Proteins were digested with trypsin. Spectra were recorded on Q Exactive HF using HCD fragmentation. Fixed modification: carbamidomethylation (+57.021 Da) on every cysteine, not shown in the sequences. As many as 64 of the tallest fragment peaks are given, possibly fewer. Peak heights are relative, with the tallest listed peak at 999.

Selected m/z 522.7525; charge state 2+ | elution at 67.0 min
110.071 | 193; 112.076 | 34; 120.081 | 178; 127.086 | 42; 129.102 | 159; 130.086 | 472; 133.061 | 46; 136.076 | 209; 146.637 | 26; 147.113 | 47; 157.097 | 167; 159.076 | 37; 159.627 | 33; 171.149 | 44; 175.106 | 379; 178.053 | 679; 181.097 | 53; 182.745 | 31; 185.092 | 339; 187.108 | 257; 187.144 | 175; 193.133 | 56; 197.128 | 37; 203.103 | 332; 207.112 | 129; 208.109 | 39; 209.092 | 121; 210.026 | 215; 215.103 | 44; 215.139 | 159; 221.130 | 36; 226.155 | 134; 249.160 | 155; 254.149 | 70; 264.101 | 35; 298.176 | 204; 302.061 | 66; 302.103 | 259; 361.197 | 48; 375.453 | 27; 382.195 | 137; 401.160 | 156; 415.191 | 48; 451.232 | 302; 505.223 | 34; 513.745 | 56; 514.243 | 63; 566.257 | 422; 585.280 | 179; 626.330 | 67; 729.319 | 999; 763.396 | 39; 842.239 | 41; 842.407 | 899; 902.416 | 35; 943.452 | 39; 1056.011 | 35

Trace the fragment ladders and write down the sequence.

For precursor m/z 522.7525 and charge 2+: neutral mass 1043.490 Da.

y series (read from the C-terminus; start 19.018, water plus a proton):
y 451.232: +432.214 = a gap, not read here
y 566.257: +115.025 = D
y 729.319: +163.062 = Y
y 842.407: +113.088 = L/I
y 943.452: +101.045 = T
How far from the last y ion to MH+? 101.05 = T

Combined: TTLYD(432.214 Da). These steps give only the mass of each gap. Leu and Ile weigh the same, so both are written L.

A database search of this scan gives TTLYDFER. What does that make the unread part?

The gap of 432.214 is FER, calculated 432.212.
Whole peptide: calculated 1043.492 Da, measured 1043.490.

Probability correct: 0.99
Annotated peaks:
729.319: y5
842.407: y6
566.257: y4
175.106: a2
185.092: b2-H2O
203.103: b2
451.232: y3
136.076: immonium Y
298.176: b3-H2O
120.081: immonium F
187.144: int. TL-CO
215.139: int. TL
514.243: precursor-NH3++
513.745: precursor-H2O++
943.452: y7
197.128: int. TL-H2O